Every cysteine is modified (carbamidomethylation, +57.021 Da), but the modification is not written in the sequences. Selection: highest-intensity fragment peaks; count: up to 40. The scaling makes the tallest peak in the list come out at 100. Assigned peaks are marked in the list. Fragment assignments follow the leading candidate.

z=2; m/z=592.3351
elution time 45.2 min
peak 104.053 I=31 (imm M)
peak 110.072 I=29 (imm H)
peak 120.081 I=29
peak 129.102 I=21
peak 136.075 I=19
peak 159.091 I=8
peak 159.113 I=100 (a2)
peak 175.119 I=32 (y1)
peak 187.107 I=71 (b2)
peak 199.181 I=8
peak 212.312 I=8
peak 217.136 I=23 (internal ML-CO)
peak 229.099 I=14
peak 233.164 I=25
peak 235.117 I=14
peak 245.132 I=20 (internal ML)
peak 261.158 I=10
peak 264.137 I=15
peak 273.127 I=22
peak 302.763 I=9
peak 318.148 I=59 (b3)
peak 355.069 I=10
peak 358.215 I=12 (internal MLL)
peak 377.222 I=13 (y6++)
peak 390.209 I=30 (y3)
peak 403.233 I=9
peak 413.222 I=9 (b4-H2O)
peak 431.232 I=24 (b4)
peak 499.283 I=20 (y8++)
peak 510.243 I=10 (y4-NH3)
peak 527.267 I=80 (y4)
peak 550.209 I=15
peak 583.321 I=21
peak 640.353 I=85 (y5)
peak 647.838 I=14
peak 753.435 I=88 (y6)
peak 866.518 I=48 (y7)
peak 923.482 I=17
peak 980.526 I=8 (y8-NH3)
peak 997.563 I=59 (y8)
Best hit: SVMLLLHSQR 99%
Mods: none | Precursor error: +1.1 ppm | Matched intensity: 75% | Cleavages seen: 7 of 9 | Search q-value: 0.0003 | Observed mass: 1182.656 Da | Order taken from the database: S1-V2, S8-Q9

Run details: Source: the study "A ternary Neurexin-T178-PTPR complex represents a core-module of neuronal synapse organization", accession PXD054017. The study covers Mus musculus and Rattus norvegicus. Digestion of the proteins employed trypsin.